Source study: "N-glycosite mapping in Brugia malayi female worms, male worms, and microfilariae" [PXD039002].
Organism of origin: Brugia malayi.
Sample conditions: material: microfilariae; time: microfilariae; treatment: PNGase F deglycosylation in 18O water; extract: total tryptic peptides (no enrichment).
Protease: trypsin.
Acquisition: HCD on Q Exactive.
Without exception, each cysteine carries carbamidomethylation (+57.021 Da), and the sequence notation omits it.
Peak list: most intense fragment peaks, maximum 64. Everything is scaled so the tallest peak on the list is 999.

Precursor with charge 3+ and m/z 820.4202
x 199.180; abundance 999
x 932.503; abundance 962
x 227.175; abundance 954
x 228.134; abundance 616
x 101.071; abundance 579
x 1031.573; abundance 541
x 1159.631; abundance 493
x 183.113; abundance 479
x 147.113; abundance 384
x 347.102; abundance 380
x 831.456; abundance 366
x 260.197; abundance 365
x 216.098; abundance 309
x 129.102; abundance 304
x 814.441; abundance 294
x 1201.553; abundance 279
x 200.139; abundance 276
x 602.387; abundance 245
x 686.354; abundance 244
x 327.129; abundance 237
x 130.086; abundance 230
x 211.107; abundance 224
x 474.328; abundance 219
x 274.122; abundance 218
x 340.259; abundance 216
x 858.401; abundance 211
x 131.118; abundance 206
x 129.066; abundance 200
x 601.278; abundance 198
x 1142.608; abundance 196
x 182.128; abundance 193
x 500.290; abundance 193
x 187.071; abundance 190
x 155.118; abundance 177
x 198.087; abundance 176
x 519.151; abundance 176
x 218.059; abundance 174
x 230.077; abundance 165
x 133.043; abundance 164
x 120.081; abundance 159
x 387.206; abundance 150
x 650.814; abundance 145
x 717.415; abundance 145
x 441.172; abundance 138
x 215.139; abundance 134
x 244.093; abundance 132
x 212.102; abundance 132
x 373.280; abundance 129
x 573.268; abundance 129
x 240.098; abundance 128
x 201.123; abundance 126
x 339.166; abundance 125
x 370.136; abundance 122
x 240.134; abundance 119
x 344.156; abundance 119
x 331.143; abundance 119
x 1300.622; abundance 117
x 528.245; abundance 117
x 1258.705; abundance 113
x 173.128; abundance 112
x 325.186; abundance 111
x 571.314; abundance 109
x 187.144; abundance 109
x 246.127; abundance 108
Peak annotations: [(101.071, "imm(Q)"), (129.066, "int. GA"), (129.102, "y1-H2O+"), (130.086, "y1-NH3+"), (133.043, "imm(C(cam))"), (147.113, "y1+"), (173.128, "int. VT-CO"), (183.113, "int. VT-H2O"), (187.071, "int. GE"), (187.144, "y3++"), (198.087, "int. SQ-H2O"), (199.180, "a2+"), (200.139, "int. QV-CO"), (201.123, "int. VT"), (215.139, "int. TI"), (216.098, "int. SQ"), (218.059, "int. CG"), (227.175, "b2+"), (228.134, "int. QV"), (230.077, "int. ND"), (244.093, "int. GEG"), (246.127, "int. LC-CO"), (260.197, "y2+"), (274.122, "int. LC"), (331.143, "int. LCG"), (340.259, "b3+"), (344.156, "int. SQQ"), (347.102, "int. CGE"), (373.280, "y3+"), (387.206, "int. LLC"), (474.328, "y4+"), (500.290, "b4+"), (571.314, "y11-H2O++"), (602.387, "y6+"), (686.354, "b6+"), (717.415, "y7+"), (831.456, "y8+"), (858.401, "b8+"), (932.503, "y9+"), (1031.573, "y10+"), (1142.608, "y11-NH3+"), (1159.631, "y11+"), (1201.553, "b11+"), (1258.705, "y12+"), (1300.622, "b12+")]
Leading candidate: ILLCGEGDSQQVQVTNDGATILK
Estimated probability: 99%
Could also be: -
Modifications: only the fixed ones
Elemental formula: C103H175N29O38S
Mass error: +0.6 ppm
Cleavages seen: 16 of 22
Order taken from the database: G5-E6, G7-D8, S9-Q11, G18-A19